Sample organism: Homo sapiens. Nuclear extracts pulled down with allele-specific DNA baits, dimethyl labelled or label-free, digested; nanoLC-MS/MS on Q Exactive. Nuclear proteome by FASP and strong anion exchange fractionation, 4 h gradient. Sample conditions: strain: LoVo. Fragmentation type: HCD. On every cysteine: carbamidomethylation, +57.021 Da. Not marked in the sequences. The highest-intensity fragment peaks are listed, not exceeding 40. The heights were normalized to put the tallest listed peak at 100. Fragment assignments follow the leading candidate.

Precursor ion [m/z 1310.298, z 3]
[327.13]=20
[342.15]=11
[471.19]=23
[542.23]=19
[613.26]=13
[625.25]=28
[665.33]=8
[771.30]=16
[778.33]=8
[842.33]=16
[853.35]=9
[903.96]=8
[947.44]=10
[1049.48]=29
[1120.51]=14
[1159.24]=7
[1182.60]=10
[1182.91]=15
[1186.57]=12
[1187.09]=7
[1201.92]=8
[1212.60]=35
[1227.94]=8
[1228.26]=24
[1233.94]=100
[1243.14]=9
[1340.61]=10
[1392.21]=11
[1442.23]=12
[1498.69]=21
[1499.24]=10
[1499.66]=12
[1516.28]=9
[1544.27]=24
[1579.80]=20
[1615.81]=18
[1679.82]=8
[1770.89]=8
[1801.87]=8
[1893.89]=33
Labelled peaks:
y5 625.25
y7 853.35
y9 1049.48
y10 1120.51
y12 1340.61
y14 1498.69
y18 1893.89
y18++ 947.44
y27++ 1442.23
y29++ 1544.27
y30++ 1579.80
y32++ 1679.82
y34++ 1801.87
y35+++ 1233.94
b3 327.13
b7 771.30
b8 842.33
b8-CH4SO 778.33
int PPM[Oxidation] 342.15
int PPM[Oxidation]E 471.19
int PPM[Oxidation]EA 542.23
int PPM[Oxidation]EAA 613.26
Suggested sequence: NDPPM[Oxidation]EAAGFTAQVIILNHPGQISAGYAPVLDCHTAH
Confidence: 0.90
Modifications: oxidation on M5 | Molecular formula: C172H262N48O54S2 | Intensity explained: 67% | Protein match: Elongation factor 1-alpha 1 (EEF1A1, P68104) | Position in protein: 331-367 | Taxon: Homo sapiens | Observed mass: 3927.872 Da